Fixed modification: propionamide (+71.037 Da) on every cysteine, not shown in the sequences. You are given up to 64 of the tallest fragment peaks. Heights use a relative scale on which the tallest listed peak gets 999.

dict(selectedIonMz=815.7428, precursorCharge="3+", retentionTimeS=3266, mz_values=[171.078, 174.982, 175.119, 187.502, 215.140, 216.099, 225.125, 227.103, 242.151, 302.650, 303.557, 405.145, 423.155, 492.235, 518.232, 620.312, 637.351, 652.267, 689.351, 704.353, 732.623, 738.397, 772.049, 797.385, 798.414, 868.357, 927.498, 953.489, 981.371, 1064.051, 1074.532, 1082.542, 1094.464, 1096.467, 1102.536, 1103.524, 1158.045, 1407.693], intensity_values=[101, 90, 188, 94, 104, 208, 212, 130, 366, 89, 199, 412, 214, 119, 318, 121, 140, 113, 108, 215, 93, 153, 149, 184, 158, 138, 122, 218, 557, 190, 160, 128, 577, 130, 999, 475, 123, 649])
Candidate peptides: {"LQGPEENAAKPEVESQTLAMFR": "good, 90%"}
Modifications: none
Molecular formula: C105H169N29O36S
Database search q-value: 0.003
Taxon: Bos taurus
Observed mass: 2444.207 Da
Peak annotations:
1102.536,y20^2
1407.693,y12
242.151,b2
953.489,y8
704.353,y12^2
225.125,b2-17
216.099,internal SQ
175.119,y1
738.397,y6
637.351,y5
227.103,internal PE
1082.542,y9
1158.045,y21-17^2
215.140,internal TL

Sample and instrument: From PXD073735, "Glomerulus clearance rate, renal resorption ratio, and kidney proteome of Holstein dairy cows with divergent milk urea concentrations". Species sampled: Bos taurus. Sample details: strain: German Holstein; material: kidney cortex and medulla; medium: total mixed ration, 15% crude protein. Proteins were digested with trypsin. Recorded on Q Exactive HF.